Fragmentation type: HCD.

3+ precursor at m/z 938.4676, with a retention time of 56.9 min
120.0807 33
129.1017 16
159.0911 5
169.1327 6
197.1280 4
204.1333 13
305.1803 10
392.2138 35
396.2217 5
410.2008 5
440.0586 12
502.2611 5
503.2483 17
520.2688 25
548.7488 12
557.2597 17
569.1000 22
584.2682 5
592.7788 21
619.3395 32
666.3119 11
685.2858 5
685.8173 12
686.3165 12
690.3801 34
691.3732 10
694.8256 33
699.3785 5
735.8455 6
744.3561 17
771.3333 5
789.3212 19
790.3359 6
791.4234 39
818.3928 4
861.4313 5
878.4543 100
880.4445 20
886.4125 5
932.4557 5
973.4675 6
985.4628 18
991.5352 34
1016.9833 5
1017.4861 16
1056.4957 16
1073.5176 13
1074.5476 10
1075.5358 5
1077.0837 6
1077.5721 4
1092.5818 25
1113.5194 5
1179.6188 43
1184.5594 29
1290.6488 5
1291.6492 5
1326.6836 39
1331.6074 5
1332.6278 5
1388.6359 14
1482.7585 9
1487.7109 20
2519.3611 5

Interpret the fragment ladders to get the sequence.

The precursor ion at m/z 938.4676 carries charge 3+, so its neutral mass is 2812.381 Da.

y ions in order from the C-terminus, measured from water plus a proton (19.018):
y2 204.1333: +185.1155 = a gap (could be G + K, in either order)
y3 305.1803: +101.0470 = T
y4 392.2138: +87.0335 = S
y5 520.2688: +128.0550 = Q
y6 619.3395: +99.0707 = V
y7 690.3801: +71.0406 = A
y8 791.4234: +101.0433 = T
y9 878.4543: +87.0309 = S
y10 991.5352: +113.0809 = L/I
y11 1092.5818: +101.0466 = T
y12 1179.6188: +87.0370 = S
y13 1326.6836: +147.0648 = F
y15 1482.7585: +156.0749 = a gap (could be G + V, in either order)
What is left from the last y ion to MH+: 1330.63 = unidentified residues

The b series is read from the N-terminus and starts from a proton (1.007):
b? 985.4628: +984.4555 = unidentified residues
b? 1056.4957: +71.0329 = A
b? 1113.5194: +57.0237 = G
b? 1184.5594: +71.0400 = A
b? 1388.6359: +204.0765 = a gap (could be F + G, or G + M(+15.99), in either order)
b? 1487.7109: +99.0750 = V

Joining the ladders at b 1184.5594 and y 1482.7585: 147.08 = F
Joining the ladders at b 1388.6359 and y 1482.7585: 57.00 = G

Partial sequence: [gap 984.4555]AGAFGVFSTLSTAVQST[gap 185.1155]. Mass does not tell L from I, so L stands for either.

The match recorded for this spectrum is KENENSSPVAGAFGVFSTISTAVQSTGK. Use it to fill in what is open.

KENENSSPV accounts for the 984.4555 gap (calc. 984.451).
GK accounts for the 185.1155 gap (calc. 185.116).
Total: 2812.388 Da calculated, 2812.381 Da from the precursor.

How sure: confident
Fragment matches: 878.4543 y9; 1179.6188 y12; 791.4234 y8; 1326.6836 y13; 392.2138 y4; 690.3801 y7; 991.5352 y10; 120.0807 imm F; 694.8256 b14²⁺; 619.3395 y6; 1184.5594 b12; 520.2688 y5; 1092.5818 y11; 592.7788 b12²⁺; 1487.7109 b15; 985.4628 b9; 503.2483 y5-NH3; 557.2597 b11²⁺; 744.3561 b15²⁺; 129.1017 y1-H2O; 1056.4957 b10; 1388.6359 b14; 204.1333 y2; 686.3165 b14-NH3²⁺; 685.8173 b14-H2O²⁺; 548.7488 b11-NH3²⁺; 666.3119 b13²⁺; 305.1803 y3; 1482.7585 y15; 735.8455 b15-NH3²⁺; 169.1327 int(PV-CO); 1331.6074 b13; 584.2682 b12-NH3²⁺; 771.3333 b7-H2O; 502.2611 y5-H2O; 685.2858 b6-NH3; 396.2217 y8²⁺; 1113.5194 b11; 932.4557 precursor-H2O³⁺; 861.4313 y9-NH3; 197.1280 int(PV)